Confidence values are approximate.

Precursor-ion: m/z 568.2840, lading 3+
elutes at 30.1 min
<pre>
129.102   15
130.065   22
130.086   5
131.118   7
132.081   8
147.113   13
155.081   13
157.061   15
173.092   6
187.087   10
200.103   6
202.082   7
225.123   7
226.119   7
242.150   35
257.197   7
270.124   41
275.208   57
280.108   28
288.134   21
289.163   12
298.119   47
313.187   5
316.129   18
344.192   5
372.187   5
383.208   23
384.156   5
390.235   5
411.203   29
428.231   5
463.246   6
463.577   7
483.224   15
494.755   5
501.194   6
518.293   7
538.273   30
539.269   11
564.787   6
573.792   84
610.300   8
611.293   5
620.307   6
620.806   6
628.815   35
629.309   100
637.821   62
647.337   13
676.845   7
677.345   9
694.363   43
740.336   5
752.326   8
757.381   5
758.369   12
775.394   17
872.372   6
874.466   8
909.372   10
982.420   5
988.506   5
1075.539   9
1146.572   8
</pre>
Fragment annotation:
ion	m/z
y1	147.11
y2	275.21
y3	390.24
y4	518.29
y5	647.34
y6	775.39
y7	874.47
y8	988.51
y8²⁺	494.76
y9	1075.54
y9²⁺	538.27
y10	1146.57
y10²⁺	573.79
y11²⁺	637.82
y12²⁺	694.36
y12³⁺	463.25
b2	316.13
y1-H2O	129.10
y1-NH3	130.09
y2-H2O	257.20
y6-H2O	757.38
y6-NH3	758.37
y10-H2O²⁺	564.79
y11-H2O²⁺	628.82
y11-NH3²⁺	629.31
b2-H2O	298.12
b3-H2O	411.20
b5-H2O	610.30
a2	288.13
int(QA)	200.10
int(SN)	202.08
int(IQ)	242.15
int(IQA)	313.19
int(QDK)	372.19
int(WIQ)	428.23
int(QEQD)	501.19
y12³⁺ iso1	463.58
First choice: EWIQASNVQEQDKK
Certainty: 99%
Elemental formula: C73H115N21O26 | Theoretical neutral mass: 1701.8322 Da | Protein match: Rho GTPase-activating protein 44 (ARHGAP44, Q17R89) | Protein's organism: Homo sapiens | Order taken from the database: E1-W2

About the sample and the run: This sample is of Homo sapiens origin. MS2 fragmentation method: HCD.